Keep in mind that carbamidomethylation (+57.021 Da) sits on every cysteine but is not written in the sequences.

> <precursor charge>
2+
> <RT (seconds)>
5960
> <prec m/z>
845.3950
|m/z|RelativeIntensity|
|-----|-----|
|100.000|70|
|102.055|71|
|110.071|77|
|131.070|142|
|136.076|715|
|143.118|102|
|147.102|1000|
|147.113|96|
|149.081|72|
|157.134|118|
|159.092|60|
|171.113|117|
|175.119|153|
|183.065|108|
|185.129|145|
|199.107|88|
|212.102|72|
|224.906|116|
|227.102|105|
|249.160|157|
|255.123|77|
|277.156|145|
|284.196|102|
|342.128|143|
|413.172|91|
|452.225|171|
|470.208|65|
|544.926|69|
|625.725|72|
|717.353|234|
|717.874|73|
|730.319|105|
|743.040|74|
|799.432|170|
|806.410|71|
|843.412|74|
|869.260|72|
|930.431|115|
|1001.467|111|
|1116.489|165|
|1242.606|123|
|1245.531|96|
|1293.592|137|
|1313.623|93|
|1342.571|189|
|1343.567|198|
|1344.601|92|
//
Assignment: ALYPEDASIYDNYR
How sure: 0.99
Monoisotopic mass: 1688.7682 Da; Error: +4.3 ppm; Protein match: Uncharacterized protein (CHLRE_17g708750v5, A0A2K3CPG2); Observed mass: 1688.775 Da; Order taken from the database: A1-L2, Y10-D11, N12-Y13
Peak annotations: 175.119 -> y1+ | 452.225 -> y3+ | 730.319 -> y5+ | 843.412 -> y6+ | 930.431 -> y7+ | 1001.467 -> y8+ | 1116.489 -> y9+ | 1245.531 -> y10+ | 1342.571 -> y11+ | 185.129 -> b2+ | 157.134 -> a2+ | 342.128 -> int PED | 102.055 -> imm(E) | 136.076 -> imm(Y) | 1343.567 -> y11+ M+1

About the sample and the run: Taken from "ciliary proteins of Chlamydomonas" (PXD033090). The sample originates from Chlamydomonas reinhardtii. Sample details: strain: 21gr (CC-1690, mt+); genotype: wild type; material: cilia. Protein cleavage by trypsin. Setup: Q Exactive HF, HCD.